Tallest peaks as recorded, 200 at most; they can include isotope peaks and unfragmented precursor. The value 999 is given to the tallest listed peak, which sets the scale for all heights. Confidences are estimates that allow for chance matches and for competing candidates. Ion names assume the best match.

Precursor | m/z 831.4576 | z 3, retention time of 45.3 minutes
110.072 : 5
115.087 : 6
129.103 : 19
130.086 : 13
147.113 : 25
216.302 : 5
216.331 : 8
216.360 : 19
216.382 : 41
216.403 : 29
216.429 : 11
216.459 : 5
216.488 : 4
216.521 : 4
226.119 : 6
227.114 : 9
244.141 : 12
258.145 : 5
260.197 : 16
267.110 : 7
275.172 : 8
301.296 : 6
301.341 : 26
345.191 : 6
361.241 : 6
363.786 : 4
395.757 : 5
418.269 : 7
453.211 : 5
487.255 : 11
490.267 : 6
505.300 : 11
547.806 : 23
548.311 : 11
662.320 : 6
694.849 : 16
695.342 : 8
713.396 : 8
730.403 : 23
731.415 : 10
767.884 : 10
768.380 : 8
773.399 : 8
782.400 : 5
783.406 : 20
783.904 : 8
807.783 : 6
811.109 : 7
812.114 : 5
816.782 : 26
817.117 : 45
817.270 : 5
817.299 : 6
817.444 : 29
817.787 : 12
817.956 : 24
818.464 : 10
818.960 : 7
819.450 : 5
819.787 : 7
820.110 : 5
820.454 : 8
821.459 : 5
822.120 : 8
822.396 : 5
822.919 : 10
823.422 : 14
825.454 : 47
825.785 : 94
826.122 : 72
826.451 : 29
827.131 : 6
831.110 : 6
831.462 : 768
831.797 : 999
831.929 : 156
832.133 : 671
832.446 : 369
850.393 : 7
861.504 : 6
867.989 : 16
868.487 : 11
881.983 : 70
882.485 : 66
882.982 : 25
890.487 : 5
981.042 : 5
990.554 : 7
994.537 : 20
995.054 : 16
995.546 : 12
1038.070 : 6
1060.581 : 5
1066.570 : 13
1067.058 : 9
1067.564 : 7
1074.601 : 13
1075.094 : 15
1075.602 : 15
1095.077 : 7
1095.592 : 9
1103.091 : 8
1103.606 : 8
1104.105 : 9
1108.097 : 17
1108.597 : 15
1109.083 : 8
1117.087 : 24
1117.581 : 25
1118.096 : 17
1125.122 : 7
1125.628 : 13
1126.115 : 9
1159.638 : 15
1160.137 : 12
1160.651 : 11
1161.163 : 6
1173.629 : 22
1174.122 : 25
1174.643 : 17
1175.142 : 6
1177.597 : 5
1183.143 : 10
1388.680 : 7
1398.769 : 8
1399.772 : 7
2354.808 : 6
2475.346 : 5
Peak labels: 129.103 -> y1-H2O, 130.086 -> y1-NH3, 147.113 -> y1, 226.119 -> internal PQ, 227.114 -> b2-NH3, 244.141 -> b2, 260.197 -> y2, 345.191 -> b3, 361.241 -> y3, 418.269 -> y4, 505.300 -> y5, 547.806 -> b10 2+, 548.311 -> b10 2+ M+1, 713.396 -> b7, 730.403 -> y7, 817.956 -> b15 2+, 818.464 -> b15 2+ M+1, 818.960 -> b15 2+ M+2, 825.454 -> precursor-H2O 3+, 825.785 -> precursor-NH3 3+, 826.122 -> precursor-NH3 3+ M+1, 826.451 -> precursor-NH3 3+ M+2, 831.462 -> precursor 3+, 831.797 -> precursor 3+ M+1, 832.133 -> precursor 3+ M+2, 881.983 -> b16 2+, 882.485 -> b16 2+ M+1, 882.982 -> b16 2+ M+2, 890.487 -> y16 2+, 990.554 -> y18 2+, 994.537 -> b18 2+, 1038.070 -> b19 2+, 1066.570 -> b20 2+, 1074.601 -> y20 2+, 1075.094 -> y20 2+ M+1, 1075.602 -> y20 2+ M+2, 1108.097 -> b21-H2O 2+, 1108.597 -> b21-H2O 2+ M+1, 1117.087 -> b21 2+, 1117.581 -> b21 2+ M+1, 1125.122 -> y21 2+, 1125.628 -> y21 2+ M+1, 1173.629 -> b22 2+, 1174.122 -> b22 2+ M+1, 1398.769 -> y13, 1399.772 -> y13 M+1
Likeliest peptide: SRTPALSPQRPLTTQQPQSGTLK, 99%
PTMs: none; Monoisotopic mass: 2491.3507 Da; Precursor error: +0.1 ppm; Explained intensity: 72%; Cleavages seen: 12 of 22; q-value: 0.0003; Termini: one end was not made by the enzyme

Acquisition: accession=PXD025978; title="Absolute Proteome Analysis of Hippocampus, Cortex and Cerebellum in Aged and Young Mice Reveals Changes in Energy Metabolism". The sample was taken from Mus musculus. Recorded for this sample: strain: C57BL/10J; extract: SDS lysate, MED FASP LysC and trypsin digest. The proteins had been digested by trypsin. Fragmentation: HCD; instrument: Q Exactive HF.